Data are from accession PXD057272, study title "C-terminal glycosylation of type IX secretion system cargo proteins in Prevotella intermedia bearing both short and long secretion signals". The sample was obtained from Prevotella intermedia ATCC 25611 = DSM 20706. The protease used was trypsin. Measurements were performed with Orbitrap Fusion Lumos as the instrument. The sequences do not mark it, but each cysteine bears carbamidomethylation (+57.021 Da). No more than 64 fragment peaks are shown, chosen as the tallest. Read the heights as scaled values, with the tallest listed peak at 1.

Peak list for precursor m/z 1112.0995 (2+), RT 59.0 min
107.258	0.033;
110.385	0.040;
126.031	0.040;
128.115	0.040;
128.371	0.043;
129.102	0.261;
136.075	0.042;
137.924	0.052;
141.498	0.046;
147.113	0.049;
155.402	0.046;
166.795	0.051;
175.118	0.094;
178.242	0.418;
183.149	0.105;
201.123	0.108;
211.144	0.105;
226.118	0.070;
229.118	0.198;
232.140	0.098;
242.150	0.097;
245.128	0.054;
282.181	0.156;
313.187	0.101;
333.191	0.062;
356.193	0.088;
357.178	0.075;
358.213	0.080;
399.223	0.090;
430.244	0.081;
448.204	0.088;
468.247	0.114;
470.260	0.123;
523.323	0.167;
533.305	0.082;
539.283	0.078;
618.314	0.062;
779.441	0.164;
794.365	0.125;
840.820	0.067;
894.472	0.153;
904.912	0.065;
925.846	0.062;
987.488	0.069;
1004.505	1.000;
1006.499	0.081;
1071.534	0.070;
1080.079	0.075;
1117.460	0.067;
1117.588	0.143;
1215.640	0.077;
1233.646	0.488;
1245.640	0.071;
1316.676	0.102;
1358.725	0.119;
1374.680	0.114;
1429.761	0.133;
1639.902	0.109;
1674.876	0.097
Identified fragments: 147.113 -> y1 +K, 794.365 -> y7, 1004.505 -> y9 +PI, 1117.588 -> y10 +I, 1245.640 -> y11 +Q, 1358.725 -> y12 +I, 1429.761 -> y13 +A, 1639.902 -> y15 +PI, 229.118 -> b2 +DI, 399.223 -> b4 +LG, 470.260 -> b5 +A, 129.102 -> y1-H2O, 987.488 -> y9-NH3, 201.123 -> a2, 242.150 -> internal-LGA, 282.181 -> internal-PIA, 313.187 -> internal-AIQ, 356.193 -> internal-LGAN, 468.247 -> internal-PIGAE, 523.323 -> internal-PIAIQ
Peptide candidates:
1. DILGANPIAIQIPIGAEENFK, 0.99
Elemental formula: C101H163N25O31 | Precursor mass error: -4.6 ppm | Backbone bonds with an ion: 11 of 20 | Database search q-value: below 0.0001 | From protein: Elongation factor G (fusA, A0A0S3UJJ2) | Species: Prevotella intermedia | Precursor neutral mass: 2222.184 Da